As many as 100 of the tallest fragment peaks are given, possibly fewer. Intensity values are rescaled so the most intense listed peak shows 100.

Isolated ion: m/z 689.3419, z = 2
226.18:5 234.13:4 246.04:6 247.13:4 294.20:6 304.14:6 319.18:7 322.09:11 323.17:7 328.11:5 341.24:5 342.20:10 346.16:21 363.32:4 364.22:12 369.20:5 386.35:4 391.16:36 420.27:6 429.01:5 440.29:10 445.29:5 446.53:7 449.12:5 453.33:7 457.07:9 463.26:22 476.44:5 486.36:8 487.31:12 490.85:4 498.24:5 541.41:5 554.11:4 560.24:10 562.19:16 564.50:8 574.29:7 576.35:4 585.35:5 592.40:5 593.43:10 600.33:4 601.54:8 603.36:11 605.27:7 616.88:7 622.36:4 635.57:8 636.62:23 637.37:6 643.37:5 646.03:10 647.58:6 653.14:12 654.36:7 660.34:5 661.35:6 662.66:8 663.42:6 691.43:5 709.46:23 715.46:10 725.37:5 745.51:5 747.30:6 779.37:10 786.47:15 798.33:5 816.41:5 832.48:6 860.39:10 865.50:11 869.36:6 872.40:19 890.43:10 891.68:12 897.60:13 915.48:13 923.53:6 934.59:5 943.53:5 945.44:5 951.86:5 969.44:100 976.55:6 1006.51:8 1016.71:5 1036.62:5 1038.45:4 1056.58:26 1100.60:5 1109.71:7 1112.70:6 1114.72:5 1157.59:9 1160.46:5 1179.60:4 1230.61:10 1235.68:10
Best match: GYTSPYFVTNTK
Conf.: very strong, 99%
Calculated mass: 1376.6612 Da | Mass error: +5.8 ppm | Matched intensity: 34% | Backbone bonds with an ion: 7 of 11 | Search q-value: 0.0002 | Observed mass: 1376.669 Da | Residues the ladder does not order: G1-Y2, T9-K12
Ion assignments: 463.26 (y4) | 562.19 (y5) | 709.46 (y6) | 872.40 (y7) | 969.44 (y8) | 1056.58 (y9) | 1157.59 (y10) | 322.09 (b3) | 816.41 (b7) | 915.48 (b8) | 445.29 (y4-H2O) | 691.43 (y6-H2O) | 1038.45 (y9-H2O) | 304.14 (b3-H2O) | 391.16 (b4-H2O) | 798.33 (b7-H2O) | 294.20 (a3)

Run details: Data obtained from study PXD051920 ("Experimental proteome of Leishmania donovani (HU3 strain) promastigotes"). The sample comes from Leishmania donovani. Deep proteome profiling of Leishmania donovani HU3 promastigotes used for proteogenomic re-annotation of the genome, including new protein-coding genes, N-terminal extensions and post-translational modifications. A single cultured sample was digested by different procedures (S-Trap or in-gel, trypsin or chymotrypsin) and analysed by LC-MS/MS; there are no experimental groups. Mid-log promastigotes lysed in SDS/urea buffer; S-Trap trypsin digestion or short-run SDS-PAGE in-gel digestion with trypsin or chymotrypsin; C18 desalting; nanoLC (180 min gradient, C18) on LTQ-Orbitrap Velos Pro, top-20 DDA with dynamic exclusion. Sample conditions: strain: HU3; material: promastigote cells; time: mid-logarithmic growth phase; medium: RPMI with 10% fetal bovine serum and hemin. Proteolysis: trypsin. Instrument for these spectra: LTQ Orbitrap Velos. Fragment masses are of low resolution, good to about 0.5 m/z.